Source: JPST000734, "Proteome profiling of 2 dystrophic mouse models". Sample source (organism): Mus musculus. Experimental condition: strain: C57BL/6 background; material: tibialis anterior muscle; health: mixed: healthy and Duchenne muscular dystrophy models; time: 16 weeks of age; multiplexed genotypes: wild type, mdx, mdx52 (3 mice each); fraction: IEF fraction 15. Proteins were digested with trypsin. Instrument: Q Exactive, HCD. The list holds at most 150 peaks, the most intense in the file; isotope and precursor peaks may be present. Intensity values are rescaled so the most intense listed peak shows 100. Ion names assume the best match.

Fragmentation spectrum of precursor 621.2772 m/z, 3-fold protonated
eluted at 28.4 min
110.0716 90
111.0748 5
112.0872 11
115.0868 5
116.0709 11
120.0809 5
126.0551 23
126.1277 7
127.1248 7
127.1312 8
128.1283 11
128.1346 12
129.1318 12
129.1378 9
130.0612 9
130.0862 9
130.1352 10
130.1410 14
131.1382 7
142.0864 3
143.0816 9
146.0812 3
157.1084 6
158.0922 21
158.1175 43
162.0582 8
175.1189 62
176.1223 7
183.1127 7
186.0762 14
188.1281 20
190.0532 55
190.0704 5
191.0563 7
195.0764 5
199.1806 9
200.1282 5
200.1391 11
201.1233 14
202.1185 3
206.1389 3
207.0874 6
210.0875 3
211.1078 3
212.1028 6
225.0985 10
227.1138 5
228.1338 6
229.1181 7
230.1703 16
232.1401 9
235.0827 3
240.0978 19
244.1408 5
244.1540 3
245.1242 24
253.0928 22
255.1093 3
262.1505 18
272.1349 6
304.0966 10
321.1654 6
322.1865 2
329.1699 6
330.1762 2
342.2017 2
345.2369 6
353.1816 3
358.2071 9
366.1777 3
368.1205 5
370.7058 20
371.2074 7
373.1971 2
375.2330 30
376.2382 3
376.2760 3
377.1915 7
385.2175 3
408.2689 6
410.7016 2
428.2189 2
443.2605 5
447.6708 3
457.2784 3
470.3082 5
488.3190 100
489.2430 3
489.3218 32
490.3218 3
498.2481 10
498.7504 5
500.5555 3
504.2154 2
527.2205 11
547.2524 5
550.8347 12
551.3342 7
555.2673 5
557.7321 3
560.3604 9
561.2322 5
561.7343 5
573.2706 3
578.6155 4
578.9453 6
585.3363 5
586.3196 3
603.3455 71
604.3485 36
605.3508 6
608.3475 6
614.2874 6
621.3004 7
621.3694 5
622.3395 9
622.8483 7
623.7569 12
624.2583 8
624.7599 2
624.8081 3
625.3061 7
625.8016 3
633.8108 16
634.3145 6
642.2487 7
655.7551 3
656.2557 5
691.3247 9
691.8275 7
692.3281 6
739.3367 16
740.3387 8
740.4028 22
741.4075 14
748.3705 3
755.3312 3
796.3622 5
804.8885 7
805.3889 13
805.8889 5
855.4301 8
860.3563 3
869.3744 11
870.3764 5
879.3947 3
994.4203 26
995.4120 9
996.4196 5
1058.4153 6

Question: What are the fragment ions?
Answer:
y1: 175.1189
y2: 262.1505
y3: 375.2330
y4: 488.3190
y5: 603.3455
y6: 740.4028
y6^2: 370.7058
y7: 855.4301
y7^2: 428.2189
b1: 190.0532
b2: 304.0966
b7: 860.3563
y1-H2O: 157.1084
y1-NH3: 158.0922
y2-H2O: 244.1408
y2-NH3: 245.1242
y3-NH3: 358.2071
y4-H2O: 470.3082
y5-H2O: 585.3363
y5-NH3: 586.3196
b2-CH4SO: 240.0978
b3-CH4SO: 353.1816
b6-CH4SO: 739.3367
b7-CH4SO: 796.3622
b9-CH4SO: 1058.4153
a1: 162.0582
internal IS-H2O: 183.1127
internal NL-CO: 200.1391
internal IS: 201.1233
internal DH-CO: 225.0985
internal NL: 228.1338
internal LD: 229.1181
internal DH: 253.0928
internal DR: 272.1349
internal DII: 342.2017
internal HDI: 366.1777
internal DHD: 368.1205
internal LDR: 385.2175
immonium H: 110.0716
immonium R-NH3: 112.0872
reporter: 126.1277
reporter: 127.1248
reporter: 127.1312
reporter: 128.1283
reporter: 128.1346
reporter: 129.1318
reporter: 129.1378
reporter: 130.1352
reporter: 130.1410
reporter: 131.1382
immonium H isotope: 111.0748
y1 isotope: 176.1223
b1 isotope: 191.0563
y6^2 isotope: 371.2074
y3 isotope: 376.2382
y4 isotope: 489.3218
y4 2nd isotope: 490.3218
y5 isotope: 604.3485
y5 2nd isotope: 605.3508
b6-CH4SO isotope: 740.3387
y6 isotope: 741.4075

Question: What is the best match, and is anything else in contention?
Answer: (ac)-M(ox)NLDRDGM(ox)DHDIISR
Reliability: 99%

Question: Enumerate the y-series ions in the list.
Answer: y1, y2, y3, y4, y5, y6 and y7.